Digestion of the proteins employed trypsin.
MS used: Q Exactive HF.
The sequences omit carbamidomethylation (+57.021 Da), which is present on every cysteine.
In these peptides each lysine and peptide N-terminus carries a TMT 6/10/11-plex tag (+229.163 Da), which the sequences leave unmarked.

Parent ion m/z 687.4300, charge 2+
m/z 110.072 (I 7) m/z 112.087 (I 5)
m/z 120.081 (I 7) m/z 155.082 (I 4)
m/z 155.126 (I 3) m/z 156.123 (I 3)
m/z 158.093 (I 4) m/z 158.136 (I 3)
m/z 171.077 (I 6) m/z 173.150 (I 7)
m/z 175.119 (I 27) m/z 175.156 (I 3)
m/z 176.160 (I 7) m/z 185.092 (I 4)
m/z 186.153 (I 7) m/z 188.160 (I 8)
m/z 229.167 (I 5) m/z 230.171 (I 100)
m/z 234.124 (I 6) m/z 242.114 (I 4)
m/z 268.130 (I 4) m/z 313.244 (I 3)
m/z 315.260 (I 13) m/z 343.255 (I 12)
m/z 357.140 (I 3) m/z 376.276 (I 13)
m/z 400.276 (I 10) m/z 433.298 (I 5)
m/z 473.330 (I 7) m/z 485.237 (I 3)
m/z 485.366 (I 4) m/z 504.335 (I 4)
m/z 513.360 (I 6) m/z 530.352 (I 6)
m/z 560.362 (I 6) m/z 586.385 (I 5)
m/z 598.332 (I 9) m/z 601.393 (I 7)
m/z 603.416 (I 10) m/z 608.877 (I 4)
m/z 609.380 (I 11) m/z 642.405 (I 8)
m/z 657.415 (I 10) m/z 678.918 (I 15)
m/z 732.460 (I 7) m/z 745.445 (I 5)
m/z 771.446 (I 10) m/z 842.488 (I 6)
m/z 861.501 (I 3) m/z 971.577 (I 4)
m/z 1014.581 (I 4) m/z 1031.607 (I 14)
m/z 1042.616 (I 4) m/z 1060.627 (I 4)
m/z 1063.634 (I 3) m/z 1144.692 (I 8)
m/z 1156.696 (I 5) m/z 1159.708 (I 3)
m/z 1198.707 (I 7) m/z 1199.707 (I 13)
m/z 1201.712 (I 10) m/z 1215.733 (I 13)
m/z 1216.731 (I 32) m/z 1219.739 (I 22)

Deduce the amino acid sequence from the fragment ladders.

The neutral mass of the precursor (m/z 687.4300, 2+) is 1372.845 Da.

Reading the y ions from the C-terminus, with water plus a proton (19.018) as the start:
y1 175.119: +156.101 = R
y3 603.416: +428.297 = a gap consistent with A + K(+229.16)
y4 732.460: +129.044 = E
y5 861.501: +129.041 = E
y7 1031.607: +170.106 = a gap consistent with A + V, or G + L/I
Intact peptide (MH+) less the final y ion: 342.25 = L/I with the terminal +229.16

b series, read from the N-terminus, beginning at a proton (1.007):
b1 343.255: +342.248 = L/I with the terminal +229.16
b2 400.276: +57.021 = G
b3 513.360: +113.084 = L/I
b4 642.405: +129.045 = E
b5 771.446: +129.041 = E
b6 842.488: +71.042 = A
Gap between the last b ion and the whole peptide (MH+, less water): 513.35 = a gap consistent with K(+229.16) + R

Given the precursor mass, the b ion at 842.488 and the y ion at 175.119 break bonds that are 357.25 apart: K(+229.16)

This spectrum was matched to LGLEEAKR, which has a computed mass of 1372.844 Da. Caveat: nothing in these steps tells L from I.

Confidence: 0.99
Annotated peaks: cleaved tag = 230.171, y1 = 175.119, p-NH3²⁺ = 678.918, y7 = 1031.607, a1 = 315.260, b1 = 343.255, b2 = 400.276, b5 = 771.446, y3 = 603.416, b4 = 642.405, y4 = 732.460, b6 = 842.488, b3 = 513.360, y3-NH3 = 586.385, immonium R-NH3 = 112.087, a3 = 485.366, y1-NH3 = 158.093, y7-NH3 = 1014.581, y5 = 861.501